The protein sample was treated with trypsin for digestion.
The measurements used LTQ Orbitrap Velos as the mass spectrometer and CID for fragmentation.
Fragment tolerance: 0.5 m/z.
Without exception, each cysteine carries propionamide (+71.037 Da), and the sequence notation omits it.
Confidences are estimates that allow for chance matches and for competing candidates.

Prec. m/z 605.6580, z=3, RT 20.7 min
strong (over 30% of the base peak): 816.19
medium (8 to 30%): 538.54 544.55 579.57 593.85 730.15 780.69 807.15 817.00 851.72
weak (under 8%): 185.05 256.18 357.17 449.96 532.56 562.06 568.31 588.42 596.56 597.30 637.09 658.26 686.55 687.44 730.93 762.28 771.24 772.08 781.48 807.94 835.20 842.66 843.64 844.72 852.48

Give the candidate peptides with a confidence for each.
1. IAATSVDGSDRPLKEQK: 99%

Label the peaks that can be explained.
185.05 → b2
449.96 → y7++
538.54 → y15-H2O+++
544.55 → y15+++
568.31 → y16+++
579.57 → y10++
637.09 → y11++
686.55 → y12++
730.15 → y13++
780.69 → y14++
807.15 → y15-H2O++
816.19 → y15++
842.66 → y16-H2O++
851.72 → y16++

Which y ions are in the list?
y7, y10, y11, y12, y13, y14, y15 and y16.

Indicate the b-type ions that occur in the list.
b2.

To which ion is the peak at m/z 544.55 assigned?
The ion y15+++ accounts for m/z 544.55: the last 15 residues (ATSVDGSDRPLKEQK), charge 3+.